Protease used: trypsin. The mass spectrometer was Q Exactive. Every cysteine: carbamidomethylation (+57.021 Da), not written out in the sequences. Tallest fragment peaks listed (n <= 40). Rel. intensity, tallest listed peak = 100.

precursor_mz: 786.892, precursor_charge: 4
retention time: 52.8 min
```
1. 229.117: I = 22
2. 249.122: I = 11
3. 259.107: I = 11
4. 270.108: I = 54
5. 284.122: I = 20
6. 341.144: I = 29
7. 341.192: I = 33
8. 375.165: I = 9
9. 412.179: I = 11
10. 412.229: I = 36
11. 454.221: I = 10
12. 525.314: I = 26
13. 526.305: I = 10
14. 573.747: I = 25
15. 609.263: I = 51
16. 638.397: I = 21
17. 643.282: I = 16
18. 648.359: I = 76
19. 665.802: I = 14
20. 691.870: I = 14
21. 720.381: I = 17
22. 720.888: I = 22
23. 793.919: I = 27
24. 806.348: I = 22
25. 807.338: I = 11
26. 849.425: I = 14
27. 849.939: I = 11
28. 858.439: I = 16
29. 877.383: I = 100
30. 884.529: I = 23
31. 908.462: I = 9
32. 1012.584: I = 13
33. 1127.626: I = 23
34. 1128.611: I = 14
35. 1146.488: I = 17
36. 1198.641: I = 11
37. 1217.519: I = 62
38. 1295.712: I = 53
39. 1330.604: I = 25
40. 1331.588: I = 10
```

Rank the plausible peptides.
FTQHEYAPGDALVEFGSPADQVFLLAHGK, 99%

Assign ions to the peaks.
y(3)+ 341.192
y(4)+ 412.229
y(5)+ 525.314
y(6)+ 638.397
y(8)+ 884.529
y(9)+ 1012.584
y(10)+ 1127.626
y(11)+ 1198.641
y(12)+ 1295.712
y(12)++ 648.359
y(13)++ 691.870
y(14)++ 720.381
y(15)++ 793.919
y(16)++ 858.439
b(2)+ 249.122
b(5)+ 643.282
b(6)+ 806.348
b(7)+ 877.383
b(10)+ 1146.488
b(10)++ 573.747
b(11)+ 1217.519
b(11)++ 609.263
b(12)+ 1330.604
b(12)++ 665.802
y(16)-H2O++ 849.425
internal VE 229.117
internal PGD 270.108
internal PAD 284.122
internal APGD 341.144
internal PADQ 412.179
y(14)++ isotope 720.888